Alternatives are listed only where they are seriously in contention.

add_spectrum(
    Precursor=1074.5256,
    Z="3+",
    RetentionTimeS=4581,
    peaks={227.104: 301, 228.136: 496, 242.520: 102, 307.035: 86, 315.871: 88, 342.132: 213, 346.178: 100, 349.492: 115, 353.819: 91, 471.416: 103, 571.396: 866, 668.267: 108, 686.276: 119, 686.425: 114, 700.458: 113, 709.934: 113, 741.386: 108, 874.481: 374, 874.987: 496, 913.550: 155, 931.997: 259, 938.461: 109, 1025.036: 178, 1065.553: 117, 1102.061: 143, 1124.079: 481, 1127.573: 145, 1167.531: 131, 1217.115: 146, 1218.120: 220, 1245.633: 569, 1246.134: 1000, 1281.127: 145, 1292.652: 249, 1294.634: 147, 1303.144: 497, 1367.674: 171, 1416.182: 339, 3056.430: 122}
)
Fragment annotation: int(PE) = 227.104; b2 = 228.136; int(PEN[Deamidated]) = 342.132; y5 = 571.396; y6 = 686.425; y14++ = 874.481; y14++ 13C = 874.987; y8 = 913.550; y15++ = 931.997; y17++ = 1025.036; y19++ = 1124.079; y20++ = 1217.115; y21++ = 1245.633; y21++ 13C = 1246.134; y22-NH3++ = 1294.634; y22++ = 1303.144; y23++ = 1367.674; y24++ = 1416.182
Proposed peptide: LNYPEN[Deamidated]GWTPGEDSYREWIQVDLGLLR [98%]
PTMs: deamidation on N6
Formula: C146H213N37O46
Monoisotopic mass: 3220.5465 Da
Error: +2.6 ppm
Backbone bonds with an ion: 13 of 26
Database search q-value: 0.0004
Source protein: Neuropilin-1 (NRP1, O14786)
Protein positions: 308-334
Organism: Homo sapiens
Measured neutral mass: 3220.555 Da
Order taken from the database: L1-N2, T9-P10, G11-E12, S14-I19, Q20-V21, L23-R27

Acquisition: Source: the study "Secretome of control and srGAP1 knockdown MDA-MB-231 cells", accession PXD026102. The sample under study is from Homo sapiens. The sample: strain: MDA-MB-231; material: conditioned medium (secretome); health: breast cancer; time: 48 h conditioning. Digestion: trypsin. Measurements were performed with Q Exactive HF as the instrument.